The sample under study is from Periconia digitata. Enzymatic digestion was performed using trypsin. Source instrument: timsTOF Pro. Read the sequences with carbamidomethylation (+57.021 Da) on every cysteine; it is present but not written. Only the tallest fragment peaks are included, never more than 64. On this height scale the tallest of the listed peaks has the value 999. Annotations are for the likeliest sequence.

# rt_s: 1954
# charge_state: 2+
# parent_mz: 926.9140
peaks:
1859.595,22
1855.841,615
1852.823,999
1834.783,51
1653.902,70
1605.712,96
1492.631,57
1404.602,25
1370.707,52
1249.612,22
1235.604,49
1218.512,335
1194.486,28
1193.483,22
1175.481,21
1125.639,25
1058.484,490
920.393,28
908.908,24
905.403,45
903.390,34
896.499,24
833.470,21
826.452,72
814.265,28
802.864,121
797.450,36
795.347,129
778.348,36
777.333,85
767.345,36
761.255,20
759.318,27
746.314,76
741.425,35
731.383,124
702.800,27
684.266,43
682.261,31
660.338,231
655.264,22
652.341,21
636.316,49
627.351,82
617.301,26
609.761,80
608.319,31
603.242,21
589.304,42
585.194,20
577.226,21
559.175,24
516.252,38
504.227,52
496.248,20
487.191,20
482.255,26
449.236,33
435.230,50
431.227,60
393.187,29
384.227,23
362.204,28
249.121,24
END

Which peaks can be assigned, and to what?
435.230 [y3]; 660.338 [y5]; 731.383 [y6]; 1058.484 [y9]; 1218.512 [y10]; 609.761 [y10^2]; 1404.602 [y11]; 702.800 [y11^2]; 746.314 [y12^2]; 802.864 [y13^2]; 249.121 [b2]; 362.204 [b3]; 449.236 [b4]; 795.347 [b6]; 1193.483 [b10]; 431.227 [b4-H2O]; 617.301 [b5-H2O]; 777.333 [b6-H2O]; 1175.481 [b10-H2O]; 767.345 [a6]; 1852.823 [p]; 1194.486 [b10 13C]

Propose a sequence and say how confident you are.
TFISWCPDDAPQYPR (prob. 99%)

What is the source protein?
Cofilin (PDIGIT_LOCUS6735, A0A9W4UET0), residues 226 to 240.

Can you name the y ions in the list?
y3, y5, y6, y9, y10, y11, y12 and y13.